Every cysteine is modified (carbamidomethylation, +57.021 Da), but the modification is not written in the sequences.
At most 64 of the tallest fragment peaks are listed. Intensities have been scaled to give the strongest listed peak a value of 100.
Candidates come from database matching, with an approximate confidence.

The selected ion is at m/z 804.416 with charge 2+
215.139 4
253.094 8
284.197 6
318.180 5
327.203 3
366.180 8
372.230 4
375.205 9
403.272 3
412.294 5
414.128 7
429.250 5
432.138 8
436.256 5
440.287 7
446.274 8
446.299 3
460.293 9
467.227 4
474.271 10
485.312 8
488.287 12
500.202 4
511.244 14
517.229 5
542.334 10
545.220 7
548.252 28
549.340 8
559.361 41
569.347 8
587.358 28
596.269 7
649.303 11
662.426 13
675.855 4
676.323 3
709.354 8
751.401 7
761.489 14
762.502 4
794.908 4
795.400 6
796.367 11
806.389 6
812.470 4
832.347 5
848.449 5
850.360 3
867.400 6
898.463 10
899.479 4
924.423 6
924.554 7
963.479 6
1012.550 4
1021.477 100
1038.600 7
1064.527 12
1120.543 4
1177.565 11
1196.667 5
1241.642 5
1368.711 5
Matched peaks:
m/z 548.252: y5
m/z 649.303: y6 +T
m/z 796.367: y7 +F
m/z 867.400: y8 +A
m/z 924.423: y9 +G
m/z 1021.477: y10 +P
m/z 511.244: y10^2
m/z 1120.543: y11 +V
m/z 1177.565: y12 +G
m/z 284.197: b3 +GLL
m/z 488.287: b5 +FG
m/z 587.358: b6 +V
m/z 812.470: b9 +PGA
m/z 569.347: b6-18
m/z 460.293: a5
m/z 559.361: a6
m/z 795.400: parent-18^2
m/z 318.180: internal LFG
Candidate sequences:
- GLLFGVPGAFTPGCSK, probability 0.65
- GILFGVPGAFTPGCSK, probability 0.30
I/L variants: identical fragment masses.
Measured neutral mass: 1606.817 Da

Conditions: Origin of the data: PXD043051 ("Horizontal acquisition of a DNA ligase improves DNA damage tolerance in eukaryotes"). The sample was obtained from Adineta vaga. Recorded for this sample: material: whole animal soluble protein extract. The enzyme used for digestion was trypsin. Instrument for these spectra: timsTOF Pro.